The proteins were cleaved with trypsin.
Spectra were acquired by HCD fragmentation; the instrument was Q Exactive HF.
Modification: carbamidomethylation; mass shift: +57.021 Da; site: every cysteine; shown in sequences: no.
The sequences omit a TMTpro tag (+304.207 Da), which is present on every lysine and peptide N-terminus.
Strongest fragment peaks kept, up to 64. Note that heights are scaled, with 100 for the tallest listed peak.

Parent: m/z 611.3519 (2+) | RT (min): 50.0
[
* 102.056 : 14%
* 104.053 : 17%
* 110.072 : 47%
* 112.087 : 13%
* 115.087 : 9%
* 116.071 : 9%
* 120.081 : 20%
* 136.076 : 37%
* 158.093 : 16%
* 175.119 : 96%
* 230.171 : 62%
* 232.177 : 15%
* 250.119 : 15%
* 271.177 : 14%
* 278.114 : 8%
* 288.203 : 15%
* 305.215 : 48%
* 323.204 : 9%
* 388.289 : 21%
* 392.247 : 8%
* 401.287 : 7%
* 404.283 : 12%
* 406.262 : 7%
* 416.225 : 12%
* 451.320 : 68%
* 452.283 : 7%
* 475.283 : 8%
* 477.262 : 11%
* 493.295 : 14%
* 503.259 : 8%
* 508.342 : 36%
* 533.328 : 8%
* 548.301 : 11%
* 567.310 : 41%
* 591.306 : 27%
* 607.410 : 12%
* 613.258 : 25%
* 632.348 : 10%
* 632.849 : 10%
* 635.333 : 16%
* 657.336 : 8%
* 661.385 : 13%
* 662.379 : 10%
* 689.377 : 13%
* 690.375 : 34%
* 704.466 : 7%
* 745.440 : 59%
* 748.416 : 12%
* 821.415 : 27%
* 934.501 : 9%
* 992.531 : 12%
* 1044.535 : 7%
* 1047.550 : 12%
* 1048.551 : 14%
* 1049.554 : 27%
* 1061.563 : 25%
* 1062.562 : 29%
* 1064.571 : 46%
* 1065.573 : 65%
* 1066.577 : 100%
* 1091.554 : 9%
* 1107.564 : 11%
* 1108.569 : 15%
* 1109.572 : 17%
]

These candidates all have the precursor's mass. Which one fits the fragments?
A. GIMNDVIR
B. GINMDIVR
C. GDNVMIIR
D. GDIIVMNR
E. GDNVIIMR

Choice C, GDNVMIIR.

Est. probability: 0.99
Annotation:
imm. M	104.05
imm. R-NH3	112.09
y1-NH3	158.09
y1	175.12
y2-NH3	271.18
y2	288.20
whole tag	305.22
y3	401.29
b2	477.26
b3	591.31
a4	662.38
b4	690.38
y6	745.44
b5	821.42
b6	934.50